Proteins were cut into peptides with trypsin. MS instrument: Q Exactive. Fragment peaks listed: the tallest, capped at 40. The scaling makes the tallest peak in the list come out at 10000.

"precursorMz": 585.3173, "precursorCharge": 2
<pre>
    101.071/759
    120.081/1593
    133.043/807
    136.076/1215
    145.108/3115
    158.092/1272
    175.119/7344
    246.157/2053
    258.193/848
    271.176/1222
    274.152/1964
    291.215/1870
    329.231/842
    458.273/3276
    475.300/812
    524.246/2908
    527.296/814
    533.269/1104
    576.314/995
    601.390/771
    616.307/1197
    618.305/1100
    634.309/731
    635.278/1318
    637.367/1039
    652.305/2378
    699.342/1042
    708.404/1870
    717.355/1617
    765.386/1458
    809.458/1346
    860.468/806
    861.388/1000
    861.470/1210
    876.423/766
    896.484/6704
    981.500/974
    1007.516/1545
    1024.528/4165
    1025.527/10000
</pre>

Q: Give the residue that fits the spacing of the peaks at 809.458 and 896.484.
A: The distance between the peaks is 87.026, which fits the residue mass of serine (S), 87.032.

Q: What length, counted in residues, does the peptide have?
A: 9 residues.

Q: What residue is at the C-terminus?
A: Arginine (R).

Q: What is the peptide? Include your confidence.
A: (itraq4)-ESTATTFLR [0.99]

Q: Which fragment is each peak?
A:
| m/z | ion |
|---|---|
| 175.119 | y1 |
| 896.484 | y8 |
| 145.108 | intact tag |
| 246.157 | a1 |
| 274.152 | b1 |
| 708.404 | y6 |
| 717.355 | b6-H2O |
| 120.081 | Imm-F |
| 809.458 | y7 |
| 158.092 | y1-NH3 |
| 271.176 | y2-NH3 |
| 616.307 | b5-H2O |
| 533.269 | b4 |
| 637.367 | y5 |
| 576.314 | precursor-H2O(2+) |

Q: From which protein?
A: Protein YIPF4 (Yipf4, Q8C407), residues 50 to 58.

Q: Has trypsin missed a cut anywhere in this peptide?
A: No site was missed.

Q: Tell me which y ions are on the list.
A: y1, y5, y6, y7 and y8.